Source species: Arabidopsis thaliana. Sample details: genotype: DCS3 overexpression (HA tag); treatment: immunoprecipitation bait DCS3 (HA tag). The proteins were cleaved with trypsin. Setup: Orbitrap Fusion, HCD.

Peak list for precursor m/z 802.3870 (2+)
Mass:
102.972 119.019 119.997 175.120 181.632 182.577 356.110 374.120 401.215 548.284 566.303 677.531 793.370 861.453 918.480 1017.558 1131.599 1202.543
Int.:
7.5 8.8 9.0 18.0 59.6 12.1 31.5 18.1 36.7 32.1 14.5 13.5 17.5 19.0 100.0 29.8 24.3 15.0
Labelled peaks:
175.120	y1 +R
401.215	y3 +PE
548.284	y4 +F
861.453	y7 +ANK
918.480	y8 +G
1017.558	y9 +V
1131.599	y10 +N
566.303	y10 2+
374.120	b3 +EED
356.110	b3-H2O
793.370	p-H2O 2+
Hits: {"EEDVNVGANKFPER": 0.99}
Molecular formula: C68H106N20O25
Monoisotopic mass: 1602.7638 Da
Precursor mass error: -2.7 ppm
Explained intensity: 73%
Bonds covered: 8 of 13
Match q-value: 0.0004
Residues the ladder does not order: E1-D3, A8-K10, P12-E13